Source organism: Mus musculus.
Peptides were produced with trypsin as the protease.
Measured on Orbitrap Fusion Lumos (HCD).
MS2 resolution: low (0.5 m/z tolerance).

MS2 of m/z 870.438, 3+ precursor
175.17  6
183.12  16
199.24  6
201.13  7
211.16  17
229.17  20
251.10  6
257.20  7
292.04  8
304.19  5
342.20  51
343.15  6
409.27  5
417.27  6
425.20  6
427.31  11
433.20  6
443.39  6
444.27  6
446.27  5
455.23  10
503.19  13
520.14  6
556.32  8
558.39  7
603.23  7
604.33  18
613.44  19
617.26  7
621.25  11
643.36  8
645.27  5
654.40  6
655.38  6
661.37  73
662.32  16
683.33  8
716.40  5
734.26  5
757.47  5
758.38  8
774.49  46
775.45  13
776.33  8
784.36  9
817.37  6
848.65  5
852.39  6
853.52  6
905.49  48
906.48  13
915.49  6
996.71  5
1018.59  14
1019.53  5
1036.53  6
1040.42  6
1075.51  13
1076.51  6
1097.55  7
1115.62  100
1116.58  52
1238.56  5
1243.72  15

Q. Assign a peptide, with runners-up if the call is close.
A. LDLITSDMADYQQPLMIGTGTVAR, probability 99%

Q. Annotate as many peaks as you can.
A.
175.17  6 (y1+)
183.12  16 (unassigned)
199.24  6 (unassigned)
201.13  7 (a2+)
211.16  17 (b2-H2O+)
229.17  20 (b2+ or y2-NH3+)
251.10  6 (unassigned)
257.20  7 (unassigned)
292.04  8 (unassigned)
304.19  5 (unassigned)
342.20  51 (b3+)
343.15  6 (unassigned)
409.27  5 (unassigned)
417.27  6 (unassigned)
425.20  6 (unassigned)
427.31  11 (a4+)
433.20  6 (unassigned)
443.39  6 (unassigned)
444.27  6 (unassigned)
446.27  5 (y4+)
455.23  10 (b4+)
503.19  13 (y5+)
520.14  6 (unassigned)
556.32  8 (b5+)
558.39  7 (y11++)
603.23  7 (unassigned)
604.33  18 (y6+)
613.44  19 (y12-H2O++)
617.26  7 (unassigned)
621.25  11 (unassigned)
643.36  8 (unassigned)
645.27  5 (unassigned)
654.40  6 (unassigned)
655.38  6 (unassigned)
661.37  73 (y7+)
662.32  16 (y7+ iso1)
683.33  8 (unassigned)
716.40  5 (unassigned)
734.26  5 (unassigned)
757.47  5 (y8-NH3+)
758.38  8 (b7+)
774.49  46 (y8+)
775.45  13 (y8+ iso1)
776.33  8 (unassigned)
784.36  9 (unassigned)
817.37  6 (unassigned)
848.65  5 (unassigned)
852.39  6 (unassigned)
853.52  6 (unassigned)
905.49  48 (y9+)
906.48  13 (y9+ iso1)
915.49  6 (unassigned)
996.71  5 (unassigned)
1018.59  14 (y10+)
1019.53  5 (y10+ iso1)
1036.53  6 (unassigned)
1040.42  6 (unassigned)
1075.51  13 (b10+)
1076.51  6 (b10+ iso1)
1097.55  7 (y11-H2O+)
1115.62  100 (y11+)
1116.58  52 (y11+ iso1)
1238.56  5 (b11+)
1243.72  15 (y12+)